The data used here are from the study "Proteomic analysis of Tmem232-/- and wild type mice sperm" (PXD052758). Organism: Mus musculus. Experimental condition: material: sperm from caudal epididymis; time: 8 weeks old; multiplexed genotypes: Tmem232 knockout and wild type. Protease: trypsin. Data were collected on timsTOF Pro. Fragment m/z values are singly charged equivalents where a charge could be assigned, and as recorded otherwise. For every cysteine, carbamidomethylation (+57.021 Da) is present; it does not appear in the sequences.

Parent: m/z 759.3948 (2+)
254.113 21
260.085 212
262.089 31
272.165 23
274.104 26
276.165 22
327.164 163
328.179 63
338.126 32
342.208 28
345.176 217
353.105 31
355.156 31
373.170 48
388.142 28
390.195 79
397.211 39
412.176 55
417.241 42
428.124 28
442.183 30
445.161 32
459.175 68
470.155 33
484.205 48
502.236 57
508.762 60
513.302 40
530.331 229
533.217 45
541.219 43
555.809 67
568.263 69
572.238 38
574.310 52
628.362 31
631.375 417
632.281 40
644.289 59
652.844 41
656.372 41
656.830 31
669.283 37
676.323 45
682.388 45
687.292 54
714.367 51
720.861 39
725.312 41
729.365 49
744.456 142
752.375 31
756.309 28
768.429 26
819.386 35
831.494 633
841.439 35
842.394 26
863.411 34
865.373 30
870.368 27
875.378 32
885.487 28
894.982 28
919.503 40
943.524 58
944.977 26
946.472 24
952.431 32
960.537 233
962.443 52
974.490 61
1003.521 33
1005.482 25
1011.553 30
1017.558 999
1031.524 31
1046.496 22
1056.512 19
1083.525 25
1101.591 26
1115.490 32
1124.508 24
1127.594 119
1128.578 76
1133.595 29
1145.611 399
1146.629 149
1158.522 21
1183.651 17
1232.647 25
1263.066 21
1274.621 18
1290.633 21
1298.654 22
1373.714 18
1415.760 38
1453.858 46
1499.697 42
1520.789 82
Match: SDGLQGESITLLER (99%)
Formula: C63H108N18O25; Calculated mass: 1516.7733 Da; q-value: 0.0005; Source protein: Collagen alpha-5(VI) chain (Col6a5, A6H584); Position in protein: 1341-1354; Taxon: Mus musculus; Measured neutral mass: 1516.775 Da
Ions assigned:
- 417.241: y3
- 530.331: y4
- 631.375: y5
- 744.456: y6
- 831.494: y7
- 960.537: y8
- 1017.558: y9
- 1145.611: y10
- 260.085: b3
- 373.170: b4
- 687.292: b7
- 513.302: y4-NH3
- 943.524: y8-NH3
- 1127.594: y10-H2O
- 1128.578: y10-NH3
- 355.156: b4-H2O
- 484.205: b5-NH3
- 541.219: b6-NH3
- 669.283: b7-H2O
- 756.309: b8-H2O
- 870.368: b9-NH3
- 1083.525: b11-H2O
- 345.176: a4
- 274.104: int GES